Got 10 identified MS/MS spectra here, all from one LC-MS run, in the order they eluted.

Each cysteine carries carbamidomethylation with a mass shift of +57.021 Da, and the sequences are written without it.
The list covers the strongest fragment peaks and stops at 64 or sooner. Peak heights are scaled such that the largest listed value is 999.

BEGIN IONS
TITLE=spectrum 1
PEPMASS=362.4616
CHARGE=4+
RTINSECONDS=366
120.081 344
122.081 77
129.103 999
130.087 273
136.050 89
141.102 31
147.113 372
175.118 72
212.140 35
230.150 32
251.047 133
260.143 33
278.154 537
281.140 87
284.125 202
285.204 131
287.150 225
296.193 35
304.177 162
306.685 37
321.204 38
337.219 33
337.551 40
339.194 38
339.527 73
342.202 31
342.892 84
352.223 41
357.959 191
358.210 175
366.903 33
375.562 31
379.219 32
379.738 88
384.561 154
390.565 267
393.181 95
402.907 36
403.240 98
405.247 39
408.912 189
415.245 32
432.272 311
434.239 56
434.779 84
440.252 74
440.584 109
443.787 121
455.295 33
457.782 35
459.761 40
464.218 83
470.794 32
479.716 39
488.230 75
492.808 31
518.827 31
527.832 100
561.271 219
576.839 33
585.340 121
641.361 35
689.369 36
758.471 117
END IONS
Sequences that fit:
1) FRKPTKKPADMK [0.99]
Mass error: -0.3 ppm
Matched intensity: 76%
Cleavages seen: 9 of 11
Marked peaks: 120.081 immonium F, 129.103 y1-18, 130.087 y1-17, 147.113 y1, 212.140 TK-18 internal, 230.150 TK internal, 260.143 y2-18, 278.154 y2, 281.140 y5^2+, 284.125 PAD internal, 285.204 RK internal, 287.150 b2-17, 296.193 b7^3+, 304.177 b2, 306.685 b5-18^2+, 339.194 y9^3+, 352.223 b9^3+, 357.959 parent-18^4+, 358.210 parent-17^4+, 379.738 b6^2+, 390.565 b10^3+, 393.181 y3, 415.245 b3-17, 432.272 b3, 434.779 b7-18^2+, 443.787 b7^2+, 455.295 KPTK internal, 459.761 y8^2+, 464.218 y4, 518.827 b9-18^2+, 527.832 b9^2+, 561.271 y5, 585.340 b10^2+, 689.369 y6, 758.471 b6

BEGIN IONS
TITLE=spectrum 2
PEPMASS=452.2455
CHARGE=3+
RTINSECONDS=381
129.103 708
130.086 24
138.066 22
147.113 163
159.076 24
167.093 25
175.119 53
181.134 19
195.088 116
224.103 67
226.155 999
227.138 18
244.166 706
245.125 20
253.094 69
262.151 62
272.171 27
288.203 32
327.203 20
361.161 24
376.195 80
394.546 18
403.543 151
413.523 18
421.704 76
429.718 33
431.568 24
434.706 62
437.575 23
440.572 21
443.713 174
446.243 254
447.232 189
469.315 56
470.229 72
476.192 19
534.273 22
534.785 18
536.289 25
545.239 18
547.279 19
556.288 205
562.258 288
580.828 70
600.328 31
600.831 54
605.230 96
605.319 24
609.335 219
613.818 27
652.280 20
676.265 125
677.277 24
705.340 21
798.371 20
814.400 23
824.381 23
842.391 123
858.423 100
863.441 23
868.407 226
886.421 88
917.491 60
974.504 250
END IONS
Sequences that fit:
1) HGFREGTTPKPK [0.90]
Mass error: -0.5 ppm
Matched intensity: 64%
Cleavages seen: 5 of 11
Marked peaks: 129.103 y1-18, 130.086 y1-17, 147.113 y1, 167.093 a2, 195.088 b2, 226.155 y2-18, 227.138 y2-17, 244.166 y2, 327.203 y6-18^2+, 434.706 b8-18^2+, 443.713 b8^2+, 446.243 parent-18^3+, 469.315 y4, 547.279 b10-18^2+, 556.288 b10^2+, 580.828 y10^2+, 600.328 y11-18^2+, 609.335 y11^2+, 858.423 a8, 868.407 b8-18, 886.421 b8

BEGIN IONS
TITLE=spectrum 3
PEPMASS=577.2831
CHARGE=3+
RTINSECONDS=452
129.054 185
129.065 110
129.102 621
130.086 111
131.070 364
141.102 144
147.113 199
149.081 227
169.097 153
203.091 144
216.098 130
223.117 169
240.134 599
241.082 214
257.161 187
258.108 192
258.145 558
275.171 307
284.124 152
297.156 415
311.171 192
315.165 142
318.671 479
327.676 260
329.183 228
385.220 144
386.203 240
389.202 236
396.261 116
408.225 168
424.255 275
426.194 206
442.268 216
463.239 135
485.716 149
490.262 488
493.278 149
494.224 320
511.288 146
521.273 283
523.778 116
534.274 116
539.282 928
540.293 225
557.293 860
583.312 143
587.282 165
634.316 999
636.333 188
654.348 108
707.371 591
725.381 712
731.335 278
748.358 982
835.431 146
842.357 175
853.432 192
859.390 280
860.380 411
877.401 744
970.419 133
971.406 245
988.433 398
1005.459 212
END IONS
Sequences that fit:
1) EKALDPAQENGSSQQK [0.99]
Mass error: -0.2 ppm
Matched intensity: 77%
Cleavages seen: 12 of 15
Marked peaks: 129.102 y1-18, 130.086 y1-17, 141.102 PA-28 internal, 147.113 y1, 169.097 PA internal, 216.098 SQ internal, 240.134 b2-18, 257.161 y2-18, 258.108 QE internal, 258.145 b2, 275.171 y2, 284.124 DPA internal, 297.156 PAQ internal, 311.171 b3-18, 318.671 b6-18^2+, 327.676 b6^2+, 329.183 b3, 385.220 y3-18, 386.203 y3-17, 424.255 b4-18, 442.268 b4, 490.262 y4, 494.224 y9-18^2+, 539.282 b5-18, 557.293 b5, 587.282 y11^2+, 634.316 y6, 636.333 b6-18, 654.348 b6, 707.371 b7-18, 725.381 b7, 731.335 y7-17, 748.358 y7, 835.431 b8-18, 859.390 y8-18, 860.380 y8-17, 877.401 y8, 988.433 y9-17, 1005.459 y9

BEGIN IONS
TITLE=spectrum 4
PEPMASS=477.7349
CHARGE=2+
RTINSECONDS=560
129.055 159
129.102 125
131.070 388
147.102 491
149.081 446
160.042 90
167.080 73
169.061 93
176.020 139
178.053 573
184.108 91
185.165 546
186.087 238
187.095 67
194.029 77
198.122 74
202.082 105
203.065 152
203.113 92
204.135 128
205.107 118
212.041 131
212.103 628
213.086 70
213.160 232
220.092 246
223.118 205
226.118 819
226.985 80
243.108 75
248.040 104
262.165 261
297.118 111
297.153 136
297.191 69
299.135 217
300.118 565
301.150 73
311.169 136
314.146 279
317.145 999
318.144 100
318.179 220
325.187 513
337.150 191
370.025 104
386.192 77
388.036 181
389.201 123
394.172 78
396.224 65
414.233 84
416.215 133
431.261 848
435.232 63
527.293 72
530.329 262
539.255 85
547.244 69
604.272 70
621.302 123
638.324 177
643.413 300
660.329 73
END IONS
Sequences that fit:
1) ANQPQVPNS [0.99]
Mass error: -1.5 ppm
Matched intensity: 31%
Cleavages seen: 5 of 8
Marked peaks: 169.061 b2-17, 186.087 b2, 202.082 y2-18, 203.065 y2-17, 220.092 y2, 297.118 b3-17, 299.135 y3-18, 300.118 y3-17, 311.169 VPN internal, 314.146 b3, 317.145 y3, 325.187 PQV internal, 394.172 b4-17, 416.215 y4, 539.255 b5, 621.302 b6-17, 638.324 b6

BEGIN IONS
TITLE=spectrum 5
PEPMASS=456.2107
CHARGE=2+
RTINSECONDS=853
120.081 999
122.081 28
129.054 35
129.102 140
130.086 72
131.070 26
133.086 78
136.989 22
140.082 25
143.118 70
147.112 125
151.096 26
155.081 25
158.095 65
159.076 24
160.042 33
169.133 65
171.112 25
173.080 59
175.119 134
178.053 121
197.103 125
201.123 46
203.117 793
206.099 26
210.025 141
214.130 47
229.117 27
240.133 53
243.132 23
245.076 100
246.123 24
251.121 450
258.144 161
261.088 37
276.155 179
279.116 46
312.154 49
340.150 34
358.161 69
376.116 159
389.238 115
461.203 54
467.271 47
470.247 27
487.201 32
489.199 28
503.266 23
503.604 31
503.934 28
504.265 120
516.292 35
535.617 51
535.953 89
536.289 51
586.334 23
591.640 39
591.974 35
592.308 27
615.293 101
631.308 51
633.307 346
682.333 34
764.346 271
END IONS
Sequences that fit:
1) FMEDIEK [0.99]
Mass error: -4.1 ppm
Matched intensity: 57%
Cleavages seen: 6 of 6
Marked peaks: 120.081 immonium F, 129.102 y1-18, 130.086 y1-17, 147.112 y1, 201.123 DI-28 internal, 229.117 DI internal, 243.132 IE internal, 245.076 ED internal, 251.121 a2, 258.144 y2-18, 261.088 ME internal, 276.155 y2, 279.116 b2, 340.150 EDI-18 internal, 358.161 EDI internal, 376.116 MED internal, 389.238 y3, 487.201 EDIE internal, 489.199 MEDI internal, 504.265 y4, 615.293 y5-18, 633.307 y5, 764.346 y6

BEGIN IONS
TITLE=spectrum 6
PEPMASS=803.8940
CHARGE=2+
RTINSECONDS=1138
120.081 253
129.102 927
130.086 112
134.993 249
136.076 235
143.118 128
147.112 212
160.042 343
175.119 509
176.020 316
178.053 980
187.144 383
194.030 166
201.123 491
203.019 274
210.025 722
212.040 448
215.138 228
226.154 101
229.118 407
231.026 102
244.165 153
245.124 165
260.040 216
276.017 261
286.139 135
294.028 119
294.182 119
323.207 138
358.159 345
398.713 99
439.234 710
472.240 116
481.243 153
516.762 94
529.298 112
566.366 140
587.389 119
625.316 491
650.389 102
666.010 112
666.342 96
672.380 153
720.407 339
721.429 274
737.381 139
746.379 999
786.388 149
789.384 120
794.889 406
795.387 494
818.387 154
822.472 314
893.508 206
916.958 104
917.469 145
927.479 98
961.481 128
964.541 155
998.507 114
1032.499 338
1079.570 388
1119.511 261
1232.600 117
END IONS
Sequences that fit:
1) DLELSGDRSWSVSR [0.90]
Mass error: -0.8 ppm
Matched intensity: 32%
Cleavages seen: 5 of 13
Marked peaks: 175.119 y1, 201.123 a2, 229.118 b2, 245.124 y2-17, 358.159 b3, 439.234 y7^2+, 625.316 y11^2+, 737.381 y13-18^2+, 746.379 y13^2+, 794.889 parent-18^2+, 795.387 parent-18^2+ 13C, 1119.511 y10-17, 1232.600 y11-17

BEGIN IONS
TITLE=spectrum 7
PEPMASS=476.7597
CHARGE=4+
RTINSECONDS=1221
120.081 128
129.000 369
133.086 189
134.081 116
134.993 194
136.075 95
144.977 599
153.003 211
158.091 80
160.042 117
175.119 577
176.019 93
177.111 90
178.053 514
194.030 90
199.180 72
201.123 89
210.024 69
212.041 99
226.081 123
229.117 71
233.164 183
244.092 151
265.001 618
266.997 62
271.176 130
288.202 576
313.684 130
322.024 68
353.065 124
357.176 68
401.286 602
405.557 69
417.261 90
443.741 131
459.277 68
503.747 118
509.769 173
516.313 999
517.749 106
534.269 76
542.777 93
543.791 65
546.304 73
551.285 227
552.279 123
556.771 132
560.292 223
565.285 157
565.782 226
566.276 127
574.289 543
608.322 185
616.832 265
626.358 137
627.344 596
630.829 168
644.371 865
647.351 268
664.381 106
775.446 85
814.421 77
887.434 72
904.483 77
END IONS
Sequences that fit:
1) IFRETKENEIQDLLR [0.99]
Mass error: -3.5 ppm
Matched intensity: 55%
Cleavages seen: 12 of 14
Marked peaks: 120.081 immonium F, 158.091 y1-17, 175.119 y1, 201.123 DL-28 internal, 226.081 EN-18 internal, 229.117 DL internal, 233.164 a2, 244.092 EN internal, 271.176 y2-17, 288.202 y2, 313.684 y5-18^2+, 357.176 NEI internal, 401.286 y3, 417.261 b3, 443.741 b7-18^2+, 509.769 b8^2+, 516.313 y4, 534.269 FRET internal, 546.304 b4, 565.285 b9-18^2+, 574.289 b9^2+, 626.358 y5-18, 627.344 y5-17, 630.829 b10^2+, 644.371 y5, 647.351 b5, 775.446 b6, 904.483 b7

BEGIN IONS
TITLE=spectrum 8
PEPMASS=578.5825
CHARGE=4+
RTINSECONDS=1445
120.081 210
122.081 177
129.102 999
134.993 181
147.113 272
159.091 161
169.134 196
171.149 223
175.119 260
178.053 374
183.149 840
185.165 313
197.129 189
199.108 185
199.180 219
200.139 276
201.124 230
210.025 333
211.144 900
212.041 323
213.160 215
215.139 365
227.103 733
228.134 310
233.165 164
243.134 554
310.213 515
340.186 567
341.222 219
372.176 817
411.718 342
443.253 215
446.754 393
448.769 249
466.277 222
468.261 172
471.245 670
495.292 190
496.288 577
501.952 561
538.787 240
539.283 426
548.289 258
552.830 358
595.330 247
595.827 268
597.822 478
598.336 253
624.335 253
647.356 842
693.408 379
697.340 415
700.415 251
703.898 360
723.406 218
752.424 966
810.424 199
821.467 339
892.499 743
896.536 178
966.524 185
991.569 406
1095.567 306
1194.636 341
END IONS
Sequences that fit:
1) QKLHSCLLNLLVAQNLYKR [0.90]
Mass error: +0.6 ppm
Matched intensity: 21%
Cleavages seen: 7 of 18
Marked peaks: 120.081 b2-18^2+, 175.119 y1, 446.754 y7^2+, 466.277 y3, 496.288 y8^2+, 538.787 b9-18^2+, 539.283 b9-17^2+, 552.830 y9^2+, 595.330 b10-18^2+, 595.827 b10-17^2+, 693.408 y5, 821.467 y6, 892.499 y7, 991.569 y8
Another precursor seems to contribute: IEEVPELPLVVEDKVEGYKK/4 at m/z 579.07, with 147.113 y1, 243.134 b2, 372.176 b3, 471.245 b4, 495.292 y4, 624.335 y5, 697.340 b6, 723.406 y6, 810.424 b7, 966.524 y8, 1095.567 y9, 1194.636 y10

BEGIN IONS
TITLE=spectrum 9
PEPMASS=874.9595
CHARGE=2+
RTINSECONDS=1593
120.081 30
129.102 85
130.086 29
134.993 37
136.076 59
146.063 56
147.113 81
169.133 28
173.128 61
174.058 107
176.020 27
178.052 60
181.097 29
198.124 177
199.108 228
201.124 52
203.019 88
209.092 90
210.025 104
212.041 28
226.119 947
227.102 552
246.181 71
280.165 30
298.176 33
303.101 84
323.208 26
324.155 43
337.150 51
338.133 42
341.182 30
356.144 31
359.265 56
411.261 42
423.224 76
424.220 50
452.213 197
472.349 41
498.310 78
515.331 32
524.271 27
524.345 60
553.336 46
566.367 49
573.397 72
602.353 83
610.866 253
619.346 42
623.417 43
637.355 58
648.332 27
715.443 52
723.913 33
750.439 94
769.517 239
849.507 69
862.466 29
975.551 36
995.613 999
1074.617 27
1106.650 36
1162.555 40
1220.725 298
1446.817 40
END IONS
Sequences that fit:
1) (ac)-MEPEPQPEPVTLLVK [0.99]
Mass error: -1.2 ppm
Matched intensity: 83%
Cleavages seen: 10 of 14
Marked peaks: 129.102 y1-18, 130.086 y1-17, 146.063 a1, 147.113 y1, 173.128 VT-28 internal, 174.058 b1, 198.124 PQ-28 internal, 199.108 EP-28 internal, 201.124 VT internal, 209.092 EP-18 internal, 226.119 PQ internal, 227.102 EP internal, 246.181 y2, 280.165 PVT-18 internal, 298.176 PVT internal, 303.101 b2, 324.155 PEP internal, 338.133 EPE-18 internal, 356.144 EPE internal, 359.265 y3, 411.261 PVTL internal, 423.224 PEPV internal, 452.213 PEPQ internal, 472.349 y4, 498.310 y9^2+, 524.271 PEPVT internal, 524.345 PVTLL internal, 553.336 y10-18^2+, 573.397 y5, 602.353 y11-17^2+, 610.866 y11^2+, 637.355 PEPVTL internal, 648.332 PQPEPV internal, 723.913 y13^2+, 769.517 y7, 995.613 y9, 1106.650 y10-17, 1220.725 y11, 1446.817 y13

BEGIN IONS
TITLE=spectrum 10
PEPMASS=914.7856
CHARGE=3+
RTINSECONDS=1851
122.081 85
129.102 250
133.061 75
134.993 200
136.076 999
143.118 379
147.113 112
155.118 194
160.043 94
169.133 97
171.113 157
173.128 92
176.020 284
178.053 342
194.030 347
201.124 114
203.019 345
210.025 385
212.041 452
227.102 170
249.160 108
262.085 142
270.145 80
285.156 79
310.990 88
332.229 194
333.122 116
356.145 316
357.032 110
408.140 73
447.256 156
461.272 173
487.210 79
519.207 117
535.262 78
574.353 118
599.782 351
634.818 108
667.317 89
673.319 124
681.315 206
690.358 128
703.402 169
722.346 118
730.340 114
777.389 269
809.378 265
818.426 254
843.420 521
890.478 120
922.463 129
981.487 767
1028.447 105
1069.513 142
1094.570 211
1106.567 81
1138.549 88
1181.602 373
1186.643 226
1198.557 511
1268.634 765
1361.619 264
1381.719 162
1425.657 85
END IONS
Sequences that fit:
1) GINDSKDLPEEYLSSIYDEIEGKK [0.99]
Mass error: +2.4 ppm
Matched intensity: 61%
Cleavages seen: 18 of 23
Marked peaks: 129.102 y1-18, 136.076 immonium Y, 143.118 a2, 147.113 y1, 171.113 b2, 173.128 LS-28 internal, 201.124 LS internal, 227.102 PE internal, 285.156 b3, 332.229 y3, 356.145 PEE internal, 408.140 YDE internal, 461.272 y4, 487.210 b5, 519.207 PEEY internal, 535.262 b10^2+, 574.353 y5, 599.782 b11^2+, 634.818 y11^2+, 681.315 b12^2+, 703.402 y6, 730.340 b7, 818.426 y7, 843.420 b8, 922.463 b9-18, 981.487 y8, 1069.513 b10, 1094.570 y9, 1181.602 y10, 1198.557 b11, 1268.634 y11, 1361.619 b12, 1381.719 y12

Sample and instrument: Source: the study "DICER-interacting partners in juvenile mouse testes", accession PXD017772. Species of origin: Mus musculus. Anti-DICER or rabbit IgG immunoprecipitation from 17–18 dpp testis lysate, on-bead trypsin digestion; Easy-nLC1200 C18 nanoLC, 30 min gradient, Q Exactive HF-X data-dependent HCD top10; Mascot/Proteome Discoverer search. Sample conditions: material: testis lysate; time: 17-18 days postpartum; treatment: anti-DICER immunoprecipitation; extract: immunoprecipitate, on-bead trypsin digest. Proteolysis: trypsin. Mass spectrometer Q Exactive HF-X, fragmentation HCD.